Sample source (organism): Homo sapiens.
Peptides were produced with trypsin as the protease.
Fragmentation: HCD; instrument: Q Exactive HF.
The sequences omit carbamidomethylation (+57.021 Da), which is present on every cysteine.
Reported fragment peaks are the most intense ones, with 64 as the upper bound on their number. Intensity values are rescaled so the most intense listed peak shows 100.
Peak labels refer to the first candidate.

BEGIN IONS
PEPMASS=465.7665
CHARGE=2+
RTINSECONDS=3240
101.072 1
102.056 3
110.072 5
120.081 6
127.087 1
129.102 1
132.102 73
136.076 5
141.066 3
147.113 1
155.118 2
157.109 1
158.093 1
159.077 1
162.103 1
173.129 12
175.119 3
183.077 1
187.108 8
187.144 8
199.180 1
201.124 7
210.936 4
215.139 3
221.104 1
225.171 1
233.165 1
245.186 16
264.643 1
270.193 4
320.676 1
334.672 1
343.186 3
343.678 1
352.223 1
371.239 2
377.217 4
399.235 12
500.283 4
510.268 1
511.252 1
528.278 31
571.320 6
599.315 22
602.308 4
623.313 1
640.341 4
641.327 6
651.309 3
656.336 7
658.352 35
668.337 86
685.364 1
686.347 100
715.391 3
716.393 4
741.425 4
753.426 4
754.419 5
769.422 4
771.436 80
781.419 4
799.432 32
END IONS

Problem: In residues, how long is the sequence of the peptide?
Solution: It contains 8 residues.

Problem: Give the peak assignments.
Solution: 132.102 is y1 +L, 245.186 is y2 +L, 270.193 is b2 +RL, 399.235 is b3 +E, 528.278 is b4 +E, 264.643 is b4(2+), 599.315 is b5 +A, 686.347 is b6 +S, 343.678 is b6(2+), 799.432 is b7 +L, 510.268 is b4-H2O, 511.252 is b4-NH3, 668.337 is b6-H2O, 334.672 is b6-H2O(2+), 781.419 is b7-H2O, 371.239 is a3, 500.283 is a4, 571.320 is a5, 658.352 is a6, 771.436 is a7, 141.066 is internal-AS-H2O, 159.077 is internal-AS, 173.129 is internal-SL-CO, 201.124 is internal-SL, 102.056 is immonium E

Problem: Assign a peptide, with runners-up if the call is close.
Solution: RLEEASLL [firm]

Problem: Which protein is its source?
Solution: Spectrin beta chain, non-erythrocytic 1 (SPTBN1, Q01082), residues 739 to 746.